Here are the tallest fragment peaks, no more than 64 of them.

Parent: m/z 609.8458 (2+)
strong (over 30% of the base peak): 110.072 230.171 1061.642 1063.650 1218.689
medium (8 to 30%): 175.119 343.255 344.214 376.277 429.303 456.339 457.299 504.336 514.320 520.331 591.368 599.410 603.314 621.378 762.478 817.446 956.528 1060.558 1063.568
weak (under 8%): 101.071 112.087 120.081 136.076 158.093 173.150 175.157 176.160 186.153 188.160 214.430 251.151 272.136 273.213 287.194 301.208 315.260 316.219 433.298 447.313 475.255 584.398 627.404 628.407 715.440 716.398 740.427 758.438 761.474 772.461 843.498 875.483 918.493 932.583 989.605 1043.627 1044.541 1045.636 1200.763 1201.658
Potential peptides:
* [TMT6plex]-NMQITINR: probable, 90%
Calculated monoisotopic mass: 1217.6753 Da; Error: +1.4 ppm; Intensity explained: 34%; Species: Homo sapiens; Neutral mass: 1217.677 Da; Order not fixed by the main ion series: I6-N7
Peak identities: 230.171 = tag ion, 1218.689 = precursor, 175.119 = y1, 344.214 = b1, 603.314 = b3, 817.446 = b5, 716.398 = b4, 272.136 = y2-NH3, 158.093 = y1-NH3, 316.219 = a1, 475.255 = b2, 112.087 = Imm-R-NH3, 101.071 = Imm-Q, 875.483 = y7

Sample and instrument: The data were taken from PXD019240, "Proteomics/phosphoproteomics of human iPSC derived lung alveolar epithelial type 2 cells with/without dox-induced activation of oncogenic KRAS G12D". The sample material stems from Homo sapiens. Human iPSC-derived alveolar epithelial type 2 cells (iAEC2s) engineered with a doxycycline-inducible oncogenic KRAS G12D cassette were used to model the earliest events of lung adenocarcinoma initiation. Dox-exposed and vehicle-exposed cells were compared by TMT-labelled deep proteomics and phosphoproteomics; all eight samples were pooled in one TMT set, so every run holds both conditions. The sample: strain: iPSC line with NKX2-1 GFP and SFTPC tdTomato reporters; material: iPSC-derived alveolar epithelial type 2 cells; genotype: doxycycline-inducible KRAS G12D in AAVS1; extract: whole proteome; tmt mix: doxycycline vs vehicle. Enzymatic digestion was performed using trypsin. The experiment used Q Exactive HF-X as its mass spectrometer. Processing: isotope clusters collapsed and converted to charge 1; other peaks left as measured.